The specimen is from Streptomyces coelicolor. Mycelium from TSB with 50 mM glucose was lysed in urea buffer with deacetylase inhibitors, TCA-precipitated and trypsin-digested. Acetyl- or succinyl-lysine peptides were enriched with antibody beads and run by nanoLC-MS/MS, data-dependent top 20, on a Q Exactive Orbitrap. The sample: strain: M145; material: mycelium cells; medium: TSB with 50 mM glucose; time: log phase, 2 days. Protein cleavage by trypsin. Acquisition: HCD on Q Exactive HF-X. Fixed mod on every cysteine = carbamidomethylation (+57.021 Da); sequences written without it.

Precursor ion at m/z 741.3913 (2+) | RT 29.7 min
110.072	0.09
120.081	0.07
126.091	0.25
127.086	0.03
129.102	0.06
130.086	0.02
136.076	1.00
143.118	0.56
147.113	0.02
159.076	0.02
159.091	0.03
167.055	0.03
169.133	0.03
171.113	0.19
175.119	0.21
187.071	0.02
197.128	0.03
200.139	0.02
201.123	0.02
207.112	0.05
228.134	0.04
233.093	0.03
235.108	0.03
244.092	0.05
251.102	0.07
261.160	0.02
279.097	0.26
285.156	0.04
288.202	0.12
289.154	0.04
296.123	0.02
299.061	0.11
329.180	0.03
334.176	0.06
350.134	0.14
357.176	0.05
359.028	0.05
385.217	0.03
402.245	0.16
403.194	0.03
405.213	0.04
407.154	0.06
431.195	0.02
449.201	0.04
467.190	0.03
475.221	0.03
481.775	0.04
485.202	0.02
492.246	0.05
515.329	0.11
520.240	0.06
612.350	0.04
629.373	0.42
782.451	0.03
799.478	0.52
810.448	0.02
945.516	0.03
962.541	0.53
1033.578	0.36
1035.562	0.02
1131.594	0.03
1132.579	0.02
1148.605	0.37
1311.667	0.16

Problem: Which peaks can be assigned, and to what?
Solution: 175.119: y1 +R, 288.202: y2 +L, 402.245: y3 +N, 515.329: y4 +L, 629.373: y5 +N, 799.478: y6 +K(+42.01), 962.541: y7 +Y, 481.775: y7(2+), 1033.578: y8 +A, 1148.605: y9 +D, 1311.667: y10 +Y, 171.113: b2 +GI, 334.176: b3 +Y, 449.201: b4 +D, 520.240: b5 +A, 385.217: y3-NH3, 612.350: y5-NH3, 782.451: y6-NH3, 945.516: y7-NH3, 431.195: b4-H2O, 475.221: b8-H2O(2+), 143.118: a2, 492.246: a5, 159.076: DA-CO internal, 187.071: DA internal, 200.139: NL-CO internal, 207.112: AY-CO internal, 228.134: NL internal, 235.108: AY internal, 251.102: YD-CO internal, 279.097: YD internal, 285.156: K(+42.01)N internal, 350.134: YDA internal, 405.213: AYK(+42.01) internal, 126.091: imm. K(ac)-NH3, 136.076: imm. Y

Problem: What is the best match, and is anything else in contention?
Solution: GIYDAYK(+42.01)NLNLR [high]

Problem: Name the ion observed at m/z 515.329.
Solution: The signal at m/z 515.329 corresponds to y4, namely the last 4 residues (LNLR), charge 1+.

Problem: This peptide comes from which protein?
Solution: Fumarate hydratase class I (fumB, Q9FBN4), residues 135 to 146.

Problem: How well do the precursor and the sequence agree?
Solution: We calculate m/z 741.3910, so the error is +0.4 ppm.